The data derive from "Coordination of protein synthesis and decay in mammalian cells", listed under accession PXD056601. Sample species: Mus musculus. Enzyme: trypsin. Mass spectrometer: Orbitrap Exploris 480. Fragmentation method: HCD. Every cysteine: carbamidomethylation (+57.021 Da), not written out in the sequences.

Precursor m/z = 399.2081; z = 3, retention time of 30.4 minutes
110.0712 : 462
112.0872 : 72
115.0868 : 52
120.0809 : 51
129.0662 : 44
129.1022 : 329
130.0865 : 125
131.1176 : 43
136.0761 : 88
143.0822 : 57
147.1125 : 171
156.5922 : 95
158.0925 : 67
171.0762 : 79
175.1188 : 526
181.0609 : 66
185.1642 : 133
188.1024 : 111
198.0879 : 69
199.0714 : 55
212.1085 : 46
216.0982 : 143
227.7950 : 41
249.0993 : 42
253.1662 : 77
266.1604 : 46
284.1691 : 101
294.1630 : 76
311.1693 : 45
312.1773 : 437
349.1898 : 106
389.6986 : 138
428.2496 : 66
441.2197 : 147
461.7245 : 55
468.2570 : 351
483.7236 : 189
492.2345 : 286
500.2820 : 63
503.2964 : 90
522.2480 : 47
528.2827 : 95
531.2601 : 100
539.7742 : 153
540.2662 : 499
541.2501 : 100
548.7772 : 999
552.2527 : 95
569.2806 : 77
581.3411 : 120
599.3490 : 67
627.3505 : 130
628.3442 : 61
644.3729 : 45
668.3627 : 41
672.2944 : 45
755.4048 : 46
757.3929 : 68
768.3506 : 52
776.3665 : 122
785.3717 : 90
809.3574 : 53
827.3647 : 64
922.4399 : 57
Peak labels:
y_1	175.1188
y_2	312.1773
y_2++	156.5922
y_3	441.2197
y_4	569.2806
y_6	827.3647
y_7++	492.2345
y_8++	548.7772
b_5	627.3505
b_6	755.4048
y_1-NH3	158.0925
y_3-H2O++	212.1085
y_4-NH3	552.2527
y_6-H2O	809.3574
y_7-NH3++	483.7236
y_8-H2O++	539.7742
y_8-NH3++	540.2662
a_2	185.1642
a_5	599.3490
immonium H	110.0712
immonium R-NH3	112.0872
Likeliest peptide: VLREEQEHR
Conf.: strong
Alternatives: none
Modifications: none
Elemental formula: C49H82N18O17
Precursor mass error: -6.7 ppm
Explained intensity: 55%
Bond coverage: 7 of 8
Order not fixed by the main ion series: none